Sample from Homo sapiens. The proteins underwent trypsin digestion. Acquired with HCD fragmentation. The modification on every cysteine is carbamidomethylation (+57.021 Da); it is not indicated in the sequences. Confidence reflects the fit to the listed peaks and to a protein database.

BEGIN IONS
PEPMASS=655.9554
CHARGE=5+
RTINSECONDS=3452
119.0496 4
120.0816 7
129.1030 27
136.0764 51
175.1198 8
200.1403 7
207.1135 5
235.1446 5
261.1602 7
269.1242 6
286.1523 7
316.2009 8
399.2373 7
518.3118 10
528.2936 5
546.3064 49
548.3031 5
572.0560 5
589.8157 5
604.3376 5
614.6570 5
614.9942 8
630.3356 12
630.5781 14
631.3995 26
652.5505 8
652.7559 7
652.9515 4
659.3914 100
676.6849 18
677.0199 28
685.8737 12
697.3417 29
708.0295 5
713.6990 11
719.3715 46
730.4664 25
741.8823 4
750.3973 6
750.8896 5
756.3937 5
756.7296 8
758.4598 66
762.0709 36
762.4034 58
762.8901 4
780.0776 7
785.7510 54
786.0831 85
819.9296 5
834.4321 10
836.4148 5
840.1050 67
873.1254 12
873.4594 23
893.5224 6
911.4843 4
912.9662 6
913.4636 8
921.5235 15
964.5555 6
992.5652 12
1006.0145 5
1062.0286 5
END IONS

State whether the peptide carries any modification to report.
No, nothing to report.

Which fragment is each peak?
120.0816 immonium F | 136.0764 immonium Y | 175.1198 y1 | 200.1403 int AK | 261.1602 int LF | 269.1242 b2-NH3 | 286.1523 b2 | 399.2373 b3 | 518.3118 a4 | 528.2936 b4-H2O | 546.3064 b4 | 604.3376 y10++ | 614.6570 y14+++ | 614.9942 y14+++ M+1 | 631.3995 a5 | 652.5505 parent-NH3^5 | 652.7559 parent-NH3^5 M+1 | 652.9515 parent-NH3^5 M+2 | 659.3914 b5 | 676.6849 y15+++ | 677.0199 y15+++ M+1 | 685.8737 y11++ | 697.3417 y6 | 719.3715 y16+++ | 730.4664 a6 | 741.8823 y12-NH3++ | 750.3973 y12++ | 758.4598 b6 | 762.0709 y17+++ | 762.4034 y17+++ M+1 | 785.7510 y18+++ | 786.0831 y18+++ M+1 | 819.9296 y13-NH3++ | 836.4148 y7-NH3 | 840.1050 y19+++ | 873.1254 y20+++ | 873.4594 y20+++ M+1 | 912.9662 y14-NH3++ | 913.4636 y14-NH3++ M+1 | 921.5235 b7 | 992.5652 b8 | 1006.0145 y15-NH3++

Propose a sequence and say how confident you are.
ERLFLVYAKQWWREYLQIRPSHNSR, 99%

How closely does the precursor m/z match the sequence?
The error is +4.3 ppm relative to the theoretical m/z of 655.9526.

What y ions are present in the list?
y1, y6, y10, y11, y12, y14, y15, y16, y17, y18, y19 and y20.